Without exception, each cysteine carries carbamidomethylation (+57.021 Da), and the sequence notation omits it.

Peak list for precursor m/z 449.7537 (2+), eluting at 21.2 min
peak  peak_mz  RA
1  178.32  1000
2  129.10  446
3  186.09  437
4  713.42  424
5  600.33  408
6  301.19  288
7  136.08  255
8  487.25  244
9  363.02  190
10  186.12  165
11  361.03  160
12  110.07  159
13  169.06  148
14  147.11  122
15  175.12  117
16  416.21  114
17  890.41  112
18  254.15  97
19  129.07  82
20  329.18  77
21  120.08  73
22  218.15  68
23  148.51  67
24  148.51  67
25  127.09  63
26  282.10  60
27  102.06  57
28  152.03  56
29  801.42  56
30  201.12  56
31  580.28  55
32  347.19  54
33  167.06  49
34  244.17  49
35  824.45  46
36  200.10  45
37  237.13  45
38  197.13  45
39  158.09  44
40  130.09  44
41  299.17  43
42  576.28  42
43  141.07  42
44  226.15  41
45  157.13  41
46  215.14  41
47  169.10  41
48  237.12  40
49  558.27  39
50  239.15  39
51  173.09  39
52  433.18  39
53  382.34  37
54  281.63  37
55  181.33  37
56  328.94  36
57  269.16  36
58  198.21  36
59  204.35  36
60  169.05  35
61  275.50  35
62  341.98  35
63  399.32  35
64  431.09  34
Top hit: GQILADGPK
Match confidence: 99%
Runners-up: none found
Modifications: none | Molecular formula: C39H67N11O13 | Precursor error: +1.0 ppm | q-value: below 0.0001 | Observed mass: 897.493 Da
Peak annotations: 129.10 is y1-H2O+, 130.09 is y1-NH3+, 147.11 is y1+, 158.09 is a2+, 169.06 is b2-NH3+, 186.09 is b2+, 226.15 is y2-H2O+, 244.17 is y2+, 299.17 is b3+, 301.19 is y3+, 416.21 is y4+, 487.25 is y5+, 600.33 is y6+, 713.42 is y7+, 824.45 is y8-NH3+

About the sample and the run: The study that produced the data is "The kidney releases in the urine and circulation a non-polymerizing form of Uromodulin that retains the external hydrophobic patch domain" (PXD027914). Recorded for this sample: organism: Homo sapiens; method: Orbitrap Fusion Lumos, trypsin digest, EThcD. Digestion: trypsin. The method of fragmentation was HCD.